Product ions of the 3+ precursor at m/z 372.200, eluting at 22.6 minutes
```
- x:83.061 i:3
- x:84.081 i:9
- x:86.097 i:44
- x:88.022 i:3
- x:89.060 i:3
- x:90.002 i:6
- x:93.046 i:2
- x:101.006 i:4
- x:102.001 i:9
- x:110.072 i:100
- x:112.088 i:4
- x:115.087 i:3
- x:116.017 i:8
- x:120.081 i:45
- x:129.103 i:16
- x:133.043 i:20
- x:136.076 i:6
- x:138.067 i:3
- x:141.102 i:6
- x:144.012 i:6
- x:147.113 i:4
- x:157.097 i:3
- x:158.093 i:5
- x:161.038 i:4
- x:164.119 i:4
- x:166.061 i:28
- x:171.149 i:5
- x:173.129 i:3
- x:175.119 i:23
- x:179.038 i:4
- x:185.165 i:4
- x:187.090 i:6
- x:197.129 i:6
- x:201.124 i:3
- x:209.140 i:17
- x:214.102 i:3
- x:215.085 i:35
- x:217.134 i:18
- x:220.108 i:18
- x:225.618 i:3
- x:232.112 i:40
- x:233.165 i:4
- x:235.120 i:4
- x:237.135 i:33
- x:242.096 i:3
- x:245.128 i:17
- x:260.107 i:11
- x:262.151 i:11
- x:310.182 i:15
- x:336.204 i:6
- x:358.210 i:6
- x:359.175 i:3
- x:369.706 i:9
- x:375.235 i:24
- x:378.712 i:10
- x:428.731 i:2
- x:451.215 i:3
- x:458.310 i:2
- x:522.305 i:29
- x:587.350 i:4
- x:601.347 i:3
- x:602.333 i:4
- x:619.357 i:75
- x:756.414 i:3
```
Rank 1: C[Carbamidomethyl]VVHPFLSR - very strong, 99%
Mods: carbamidomethylation on C1; Chemical formula: C50H79N15O12S; Backbone bonds with an ion: 7 of 8; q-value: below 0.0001; Source protein: Valine--tRNA ligase (Vars1, Q9Z1Q9); Measured neutral mass: 1113.578 Da
Annotation: imm. H (110.072), y5 (619.357), imm. F (120.081), imm. L/I (86.097), a2 (232.112), internal VH (237.135), y4 (522.305), y3 (375.235), y1 (175.119), a1 (133.043), internal VH-CO (209.140), y2-NH3 (245.128), y5^2 (310.182), y2 (262.151), b2 (260.107), y6^2 (378.712), y6-H2O^2 (369.706), y3-NH3 (358.210), internal VVH (336.204), y1-NH3 (158.093), y5-NH3 (602.333), imm. R-NH3 (112.088), internal HP (235.120), b3 (359.175), y6 (756.414), internal LS (201.124), internal LS-CO (173.129), b2-H2O (242.096), y5-H2O (601.347)

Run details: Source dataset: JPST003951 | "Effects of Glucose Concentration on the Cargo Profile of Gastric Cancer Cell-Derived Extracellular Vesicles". Derived from Mus musculus. The sample: strain: GAN-KP gastric cancer cells; material: extracellular vesicles from conditioned medium. Peptides were generated by digestion with trypsin. The peptides were measured on Q Exactive.